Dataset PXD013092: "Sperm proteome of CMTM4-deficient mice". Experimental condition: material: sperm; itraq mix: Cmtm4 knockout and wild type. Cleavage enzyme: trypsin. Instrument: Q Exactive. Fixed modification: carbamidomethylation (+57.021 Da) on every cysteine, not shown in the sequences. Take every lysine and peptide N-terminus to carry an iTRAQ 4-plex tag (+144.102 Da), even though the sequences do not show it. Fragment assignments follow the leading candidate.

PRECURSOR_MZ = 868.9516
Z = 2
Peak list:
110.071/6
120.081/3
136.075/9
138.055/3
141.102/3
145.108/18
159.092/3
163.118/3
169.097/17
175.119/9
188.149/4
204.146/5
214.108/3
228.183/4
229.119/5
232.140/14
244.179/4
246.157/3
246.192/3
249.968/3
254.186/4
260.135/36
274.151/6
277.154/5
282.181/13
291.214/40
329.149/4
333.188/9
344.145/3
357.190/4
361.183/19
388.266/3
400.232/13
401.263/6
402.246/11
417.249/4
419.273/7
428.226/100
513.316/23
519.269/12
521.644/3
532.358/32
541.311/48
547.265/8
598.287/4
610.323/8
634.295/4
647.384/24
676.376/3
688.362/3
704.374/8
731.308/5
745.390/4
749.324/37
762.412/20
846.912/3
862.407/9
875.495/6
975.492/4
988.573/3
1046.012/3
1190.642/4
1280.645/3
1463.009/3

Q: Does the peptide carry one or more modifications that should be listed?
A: Yes. Mods: deamidation on N8.

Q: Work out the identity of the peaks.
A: 291.214: y1 +K, 419.273: y2 +Q, 532.358: y3 +L, 647.384: y4 +D, 762.412: y5 +N(deam), 875.495: y6 +L, 988.573: y7 +L, 1190.642: y9 +SD, 232.140: b1 +S, 361.183: b2 +E, 547.265: b3 +W, 634.295: b4 +S, 749.324: b5 +D, 862.407: b6 +L, 975.492: b7 +L, 401.263: y2-H2O, 402.246: y2-NH3, 745.390: y5-NH3, 731.308: b5-H2O, 204.146: a1, 333.188: a2, 519.269: a3, 229.119: int DL, 344.145: int LN(deam)D, 159.092: immonium W, 145.108: tag ion

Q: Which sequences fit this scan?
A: SEWSDLLN(deam)DLQK
Confidence: 99%
Runners-up: nothing close

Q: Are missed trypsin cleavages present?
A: No missed sites.

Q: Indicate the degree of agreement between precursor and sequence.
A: Calculated m/z: 868.9509; error: +0.8 ppm.